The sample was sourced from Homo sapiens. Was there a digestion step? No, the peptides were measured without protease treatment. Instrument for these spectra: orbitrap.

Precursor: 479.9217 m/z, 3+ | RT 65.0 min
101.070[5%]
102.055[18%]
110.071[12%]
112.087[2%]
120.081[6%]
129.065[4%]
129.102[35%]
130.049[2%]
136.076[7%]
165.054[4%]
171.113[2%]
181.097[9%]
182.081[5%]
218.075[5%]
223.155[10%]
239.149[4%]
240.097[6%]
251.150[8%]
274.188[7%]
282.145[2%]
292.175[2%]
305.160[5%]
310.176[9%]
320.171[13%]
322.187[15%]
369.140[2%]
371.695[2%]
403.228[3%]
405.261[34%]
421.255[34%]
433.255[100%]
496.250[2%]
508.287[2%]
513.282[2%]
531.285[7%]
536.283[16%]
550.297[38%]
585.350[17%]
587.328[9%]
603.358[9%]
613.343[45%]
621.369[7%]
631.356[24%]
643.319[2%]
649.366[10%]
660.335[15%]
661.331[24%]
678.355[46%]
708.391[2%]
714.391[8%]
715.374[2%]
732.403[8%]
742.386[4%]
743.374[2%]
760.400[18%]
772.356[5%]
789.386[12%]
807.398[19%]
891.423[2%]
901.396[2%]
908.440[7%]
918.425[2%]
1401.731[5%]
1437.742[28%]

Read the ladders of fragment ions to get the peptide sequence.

Precursor at m/z 479.9217 and 3+, hence neutral mass 1436.743 Da.

Starting from water plus a proton (19.018), the y series reads from the C-terminus:
y2 322.187: +303.169 = a gap consistent with F + R
y3 421.255: +99.068 = V
y4 550.297: +129.042 = E
y5 678.355: +128.058 = Q
y6 807.398: +129.043 = E
y7 908.440: +101.042 = T
From: last y ion; to: whole peptide (MH+); difference: 529.31 = an unassigned stretch

Reading the b ions from the N-terminus, with a proton (1.007) as the start:
b2 320.171: +319.164 = a gap consistent with R + Y
b3 433.255: +113.084 = L/I
b5 631.356: +198.101 = a gap consistent with P + T
b6 760.400: +129.044 = E

Joining the ladders at b 433.255 and y 908.440: 97.06 = P

Together the steps give <319.164>LPTEQEV<303.169>, with each open stretch written as its mass. L is written for L/I.

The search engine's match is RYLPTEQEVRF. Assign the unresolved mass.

RY accounts for the 319.164 gap (calc. 319.164).
RF accounts for the 303.169 gap (calc. 303.170).
Its calculated mass is 1436.741 Da, and the precursor gives 1436.743.

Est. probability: 99%
Fragment matches:
mz,ion
101.07,Q immonium
102.06,E immonium
112.09,R-NH3 immonium
120.08,F immonium
136.08,Y immonium
292.18,a2
305.16,y2-NH3
320.17,b2
322.19,y2
371.70,b6-H2O 2+
405.26,a3
421.26,y3
433.26,b3
513.28,b4-NH3
550.30,y4
603.36,a5
613.34,b5-H2O
631.36,b5
661.33,y5-NH3
678.36,y5
732.40,a6
742.39,b6-H2O
743.37,b6-NH3
760.40,b6
789.39,y6-H2O
807.40,y6
891.42,y7-NH3
908.44,y7
1437.74,p